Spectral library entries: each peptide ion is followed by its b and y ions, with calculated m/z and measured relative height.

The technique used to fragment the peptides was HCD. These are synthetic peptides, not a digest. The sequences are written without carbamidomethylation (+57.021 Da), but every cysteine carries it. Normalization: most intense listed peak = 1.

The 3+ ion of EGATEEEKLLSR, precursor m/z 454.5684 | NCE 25
pic 175.1190 intensité 0.03 = y1
pic 187.0713 intensité 0.03 = b2
pic 188.1212 intensité 0.02 = y3++
pic 244.6632 intensité 0.03 = y4++
pic 258.1085 intensité 0.01 = b3
pic 262.1510 intensité 0.19 = y2
pic 308.7107 intensité 0.12 = y5++
pic 373.2320 intensité 0.12 = y6++
pic 375.2350 intensité 0.34 = y3
pic 437.7533 intensité 0.38 = y7++
pic 488.3191 intensité 0.20 = y4
pic 502.2746 intensité 0.94 = y8++
pic 552.7984 intensité 1.00 = y9++
pic 588.3170 intensité 0.31 = y10++
pic 616.4141 intensité 0.04 = y5
pic 616.8277 intensité 0.21 = y11++
pic 745.4567 intensité 0.05 = y6
pic 874.4993 intensité 0.03 = y7

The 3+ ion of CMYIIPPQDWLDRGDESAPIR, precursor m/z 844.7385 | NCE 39
pic 175.1190 intensité 0.60 = y1
pic 292.0784 intensité 0.66 = b2
pic 385.2558 intensité 0.13 = y3
pic 455.1417 intensité 1.00 = b3
pic 500.7621 intensité 0.10 = y9++
pic 543.3250 intensité 0.14 = y5
pic 568.2258 intensité 0.09 = b4
pic 672.3675 intensité 0.29 = y6
pic 707.8573 intensité 0.29 = y12++
pic 765.3708 intensité 0.13 = y13++
pic 877.9265 intensité 0.16 = y15++
pic 926.4528 intensité 0.52 = y16++
pic 982.9949 intensité 0.10 = y17++

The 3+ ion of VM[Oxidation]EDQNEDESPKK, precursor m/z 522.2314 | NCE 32
pic 147.1128 intensité 0.33 = y1
pic 247.1111 intensité 0.45 = b2
pic 275.2078 intensité 0.10 = y2
pic 372.2605 intensité 0.52 = y3
pic 376.1537 intensité 0.15 = b3
pic 459.2926 intensité 0.52 = y4
pic 491.1806 intensité 0.22 = b4
pic 588.3351 intensité 0.47 = y5
pic 595.2702 intensité 0.18 = y10++
pic 619.2392 intensité 0.31 = b5
pic 659.7915 intensité 0.36 = y11++
pic 703.3621 intensité 1.00 = y6
pic 733.3092 intensité 0.68 = y12++
pic 832.4047 intensité 0.34 = y7
pic 946.4476 intensité 0.25 = y8
pic 977.3517 intensité 0.09 = b8

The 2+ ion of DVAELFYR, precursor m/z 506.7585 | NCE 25
pic 175.1190 intensité 0.04 = y1
pic 215.1026 intensité 0.55 = b2
pic 286.1397 intensité 0.15 = b3
pic 299.6710 intensité 0.01 = y4++
pic 338.1823 intensité 0.07 = y2
pic 364.1923 intensité 0.01 = y5++
pic 399.7109 intensité 0.03 = y6++
pic 415.1823 intensité 0.09 = b4
pic 449.2451 intensité 0.01 = y7++
pic 485.2507 intensité 0.24 = y3
pic 528.2664 intensité 0.02 = b5
pic 598.3348 intensité 0.35 = y4
pic 675.3348 intensité 0.01 = b6
pic 727.3774 intensité 0.31 = y5
pic 798.4145 intensité 1.00 = y6
pic 838.3981 intensité 0.01 = b7
pic 897.4828 intensité 0.01 = y7

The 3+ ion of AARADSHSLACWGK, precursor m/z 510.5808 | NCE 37
pic 143.0815 intensité 0.03 = b2
pic 147.1128 intensité 0.35 = y1
pic 204.1343 intensité 0.48 = y2
pic 355.1725 intensité 0.61 = b7++
pic 390.2136 intensité 0.43 = y3
pic 398.6884 intensité 0.92 = b8++
pic 455.2305 intensité 0.26 = b9++
pic 479.7318 intensité 0.05 = y8++
pic 485.2467 intensité 1.00 = b5
pic 490.7491 intensité 0.34 = b10++
pic 550.2442 intensité 0.28 = y4
pic 570.7643 intensité 0.11 = b11++
pic 572.2787 intensité 0.78 = b6
pic 621.2814 intensité 0.42 = y5
pic 709.3376 intensité 0.14 = b7
pic 734.3654 intensité 0.21 = y6
pic 796.3696 intensité 0.05 = b8
pic 821.3975 intensité 0.42 = y7
pic 980.4908 intensité 0.05 = b10

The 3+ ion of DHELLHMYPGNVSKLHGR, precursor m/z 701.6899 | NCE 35
pic 175.1190 intensité 0.30 = y1
pic 185.1033 intensité 0.01 = y3++
pic 232.1404 intensité 0.18 = y2
pic 241.6453 intensité 0.01 = y4++
pic 253.0931 intensité 0.90 = b2
pic 305.6928 intensité 0.03 = y5++
pic 349.2088 intensité 0.09 = y6++
pic 369.1993 intensité 0.36 = y3
pic 373.1850 intensité 1.00 = b6++
pic 382.1357 intensité 0.74 = b3
pic 398.7430 intensité 0.04 = y7++
pic 438.7053 intensité 0.25 = b7++
pic 455.7645 intensité 0.06 = y8++
pic 482.2834 intensité 0.37 = y4
pic 484.2752 intensité 0.09 = y9++
pic 495.2198 intensité 0.51 = b4
pic 520.2369 intensité 0.09 = b8++
pic 532.8016 intensité 0.65 = y10++
pic 597.2740 intensité 0.04 = b10++
pic 608.3038 intensité 0.51 = b5
pic 610.3784 intensité 0.21 = y5
pic 614.3333 intensité 0.14 = y11++
pic 654.2955 intensité 0.07 = b11++
pic 679.8535 intensité 0.04 = y12++
pic 697.4104 intensité 0.62 = y6
pic 703.8297 intensité 0.01 = b12++
pic 745.3628 intensité 0.34 = b6
pic 748.3830 intensité 0.12 = y13++
pic 796.4788 intensité 0.13 = y7
pic 804.9250 intensité 0.03 = y14++
pic 861.4670 intensité 0.03 = y15++
pic 876.4033 intensité 0.16 = b7
pic 910.5217 intensité 0.07 = y8
pic 925.9883 intensité 0.05 = y16++
pic 967.5432 intensité 0.17 = y9
pic 1039.4666 intensité 0.10 = b8
pic 1064.5959 intensité 0.67 = y10
pic 1227.6593 intensité 0.13 = y11
pic 1307.5837 intensité 0.01 = b11
pic 1358.6997 intensité 0.05 = y12

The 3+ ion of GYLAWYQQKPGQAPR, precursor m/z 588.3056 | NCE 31
pic 175.1190 intensité 0.04 = y1
pic 221.0921 intensité 0.50 = b2
pic 272.1717 intensité 0.06 = y2
pic 313.1745 intensité 0.05 = y6++
pic 334.1761 intensité 0.37 = b3
pic 343.2088 intensité 0.06 = y3
pic 377.2219 intensité 0.07 = y7++
pic 405.2133 intensité 0.09 = b4
pic 441.2512 intensité 0.02 = y8++
pic 471.2674 intensité 0.01 = y4
pic 505.2805 intensité 0.12 = y9++
pic 528.2889 intensité 0.05 = y5
pic 586.8122 intensité 0.58 = y10++
pic 591.2925 intensité 0.03 = b5
pic 625.3416 intensité 1.00 = y6
pic 679.8518 intensité 0.62 = y11++
pic 715.3704 intensité 0.81 = y12++
pic 753.4366 intensité 0.17 = y7
pic 771.9124 intensité 0.30 = y13++
pic 881.4952 intensité 0.16 = y8
pic 1009.5538 intensité 0.10 = y9
pic 1172.6171 intensité 0.05 = y10

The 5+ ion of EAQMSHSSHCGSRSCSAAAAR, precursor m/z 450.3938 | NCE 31
pic 175.1190 intensité 0.22 = y1
pic 246.1561 intensité 0.21 = y2
pic 317.1932 intensité 0.45 = y3
pic 388.2303 intensité 0.52 = y4
pic 418.5206 intensité 0.07 = y12+++
pic 459.2674 intensité 0.11 = y5
pic 464.2069 intensité 0.22 = y13+++
pic 493.2176 intensité 0.07 = y14+++
pic 518.7513 intensité 0.08 = y10++
pic 522.2283 intensité 0.36 = y15+++
pic 546.2994 intensité 0.10 = y6
pic 547.2620 intensité 0.61 = y11++
pic 567.9146 intensité 0.15 = y16+++
pic 596.9253 intensité 0.25 = y17+++
pic 627.2773 intensité 1.00 = y12++
pic 640.6054 intensité 0.07 = y18+++
pic 695.8068 intensité 0.06 = y13++
pic 739.3228 intensité 0.14 = y14++
pic 782.8388 intensité 0.24 = y15++